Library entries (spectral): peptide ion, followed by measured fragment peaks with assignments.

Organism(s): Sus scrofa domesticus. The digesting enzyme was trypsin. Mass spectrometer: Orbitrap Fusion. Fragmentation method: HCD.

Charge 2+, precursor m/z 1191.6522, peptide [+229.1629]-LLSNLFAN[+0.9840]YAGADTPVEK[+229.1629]
110.071 1.9
120.081 4.6 immonium F
136.075 4.6 immonium Y
138.055 8.1
159.092 2.0
168.065 1.3
169.133 3.1 PV-CO internal
173.149 4.4
173.490 29.8
173.500 6.6
175.119 3.6
175.156 2.6
176.159 5.9
176.830 1.2
186.076 1.9
186.152 2.1
188.159 6.1
197.128 1.7 PV internal
201.088 1.6
202.082 1.3 SN internal
204.086 3.6
212.102 1.4
217.081 1.4 DT internal
226.117 1.4
228.134 1.6 NL internal
229.166 3.1
229.186 1.7
230.170 100.0 intact tag
235.107 1.7 YA internal
240.099 1.2
248.181 5.2
313.242 2.0
315.166 2.8 LSN internal
315.259 24.1 a_1
326.171 3.1 PVE internal
334.137 2.5 FAN[+0.9840] internal
342.250 1.7
342.271 2.5
343.254 59.1 b_1
345.141 1.6 GADT internal
349.244 1.3
360.861 1.4
376.275 52.1 y_1
377.239 1.8
385.753 1.4
403.095 1.3
428.343 6.9 a_2
429.265 2.7
456.338 33.9 b_2
459.285 2.0
463.305 2.0
473.328 2.2
487.308 3.5 y_2-H2O
504.769 2.1
505.318 30.8 y_2
515.373 3.8 a_3
525.359 2.0 b_3-H2O
543.370 20.4 b_3
544.322 1.6
560.396 3.3
629.417 8.1 a_4
633.865 1.3
639.402 7.2 b_4-H2O
640.397 1.6
657.413 44.0 b_4
658.406 15.8
683.428 1.5 y_4-H2O
690.817 1.6
701.439 60.7 y_4
714.390 1.6
742.502 14.9 a_5
758.460 9.2
770.496 38.9 b_5
784.474 2.0 y_5-H2O
802.486 43.6 y_5
828.471 1.5
838.956 2.1
887.429 1.7
889.568 7.4 a_6
917.562 22.0 b_6
961.452 1.4
988.595 9.1 b_7
1045.570 16.5 y_8
1086.602 3.2 b_8-NH3
1103.628 27.2 b_8
1116.606 9.0 y_9
1169.639 2.0
1182.637 3.1 p-H2O++
1183.141 6.7 p-NH3++
1251.451 1.5
1266.694 5.9 b_9
1279.673 7.3 y_10
1280.673 7.4 y_10 13C
1337.729 4.1 b_10
1394.705 3.4 y_11
1395.716 4.0 y_11 13C
1465.743 4.8 y_12
1580.806 1.7 b_13
1824.520 1.4
1895.504 1.3
Assignment confidence: 99%

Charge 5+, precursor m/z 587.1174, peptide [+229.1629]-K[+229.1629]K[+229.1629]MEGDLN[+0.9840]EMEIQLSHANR
101.071 10.9 immonium Q
102.055 22.2 immonium E
104.053 14.2 immonium M
110.071 52.7 immonium H
120.081 10.7
136.076 17.7
158.092 8.4 y_1-NH3
173.071 8.3
173.495 43.7
175.119 49.4 y_1
188.159 7.4
197.128 10.3
199.071 7.6
217.118 19.1
225.098 12.4
230.170 100.0 intact tag
242.150 8.5
248.181 77.9
249.133 11.9 y_4++
261.090 9.7
280.220 8.4
285.694 17.8
288.203 7.7
343.254 9.6
344.212 8.6
344.742 14.5
358.739 15.4
360.199 19.3 y_3
365.239 12.7
376.276 88.2
394.276 9.0
436.784 12.3
457.299 9.1
459.611 58.1 b_6+++
463.592 7.4
472.323 8.3
473.329 13.6
480.230 7.9 y_4-NH3
486.319 10.7
489.360 26.9
497.259 25.1 y_4
497.306 11.0 b_7+++
500.601 8.8
503.313 7.7
505.322 9.6
529.835 19.2
535.313 8.1
535.649 71.2 b_8+++
539.339 46.2
541.319 11.4
544.329 9.3
569.331 17.3
570.128 40.6
570.380 41.1
578.326 10.1
578.663 78.6 b_9+++
584.290 61.6 y_5
594.347 12.8
598.377 8.8
605.317 14.5
622.343 19.8 b_10+++
627.897 9.6
634.651 12.5
636.902 11.9
660.332 33.5
665.356 16.9 b_11+++
672.420 14.3
673.372 35.1
680.358 7.9
688.913 58.9 b_6++
697.374 42.6 y_6
707.459 11.0
707.937 12.9
708.457 14.2
709.866 19.0
724.407 9.5
725.408 11.2
728.390 7.4
739.401 8.8
744.409 21.9
745.456 16.4 b_7++
783.422 10.8
788.462 9.9
800.982 7.9
801.481 21.3
801.982 38.0
802.974 52.2 b_8++
808.410 16.7 y_7-NH3
816.411 11.4
825.433 26.4 y_7
853.491 8.0
866.993 8.7
867.490 76.5 b_9++
873.451 17.8
933.009 12.4 b_10++
933.512 20.9 b_10++ 13C
944.550 9.2
997.531 15.3 b_11++
1002.497 10.0
1057.523 7.5
Assignment confidence: 99%

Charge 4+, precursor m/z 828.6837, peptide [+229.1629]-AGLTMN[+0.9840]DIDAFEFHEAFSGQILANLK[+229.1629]
101.071 4.7 immonium Q
110.071 16.7 immonium H
120.080 27.4 immonium F
136.075 9.3
145.060 4.7 SG internal
157.133 6.8 LA-CO internal
162.087 2.8
173.493 49.5
175.119 2.8
183.149 3.6
185.128 3.6 LA internal
186.087 7.8 GQ internal
187.071 2.9 DA internal
199.180 4.5 IL-CO internal
200.139 4.1
227.175 3.5 IL internal
229.118 4.7 DI internal
230.170 37.1 intact tag
231.060 3.0 N[+0.9840]D internal
248.180 7.0
254.149 3.6
267.108 4.8 HE internal
273.119 5.1 SGQ internal
277.118 3.3 FE internal
299.171 3.3 GQI internal
301.206 4.2 b_1
313.244 2.8
320.135 2.9
358.229 3.1 b_2
375.274 3.7
376.275 100.0 y_1
386.257 3.2
414.176 7.7 EFH internal
415.269 2.8
447.311 2.9
471.313 13.8 b_3
473.327 2.9
485.213 3.8 FHEA internal
488.289 9.4
489.359 40.2 y_2
499.342 4.0
505.318 4.4
523.807 13.7
546.381 3.6
554.351 5.9 b_4-H2O
572.360 23.8 b_4
577.348 3.7
580.349 4.8
581.301 3.3
586.375 12.1 y_3-NH3
593.830 3.3
603.402 62.8 y_3
613.897 3.0
614.369 8.5
615.867 9.1
616.806 3.4
617.306 4.1
626.370 7.7
657.412 18.3 y_4-NH3
674.439 67.4 y_4
683.464 4.1
685.407 7.7
703.400 15.8 b_5
711.422 3.2
757.324 4.3
761.322 4.7
770.496 9.7 y_5-NH3
787.523 30.9 y_5
812.505 7.4
818.428 12.7 b_6
832.356 3.8
882.435 2.9
882.928 4.9
896.925 16.8 b_14++
904.389 3.0
932.468 11.1
933.455 32.3 b_7
947.449 4.6
952.442 3.6 b_15-H2O++
960.951 7.2
961.447 28.6 b_15++
996.468 5.2
996.966 35.7 b_16++
1014.614 4.5
1046.603 7.3
1056.500 6.2
1070.498 10.9 b_17++
1105.007 5.7 b_18-H2O++
1114.518 5.0
1133.522 4.9 b_19-H2O++
1142.530 4.4 b_19++
1151.034 9.3
1161.566 12.9 b_9
1192.554 4.3
1206.553 18.0 b_20++
1207.692 2.9
1231.603 2.8
1232.604 10.6 b_10
1508.718 3.9 b_12
1656.782 3.5
Assignment confidence: 99%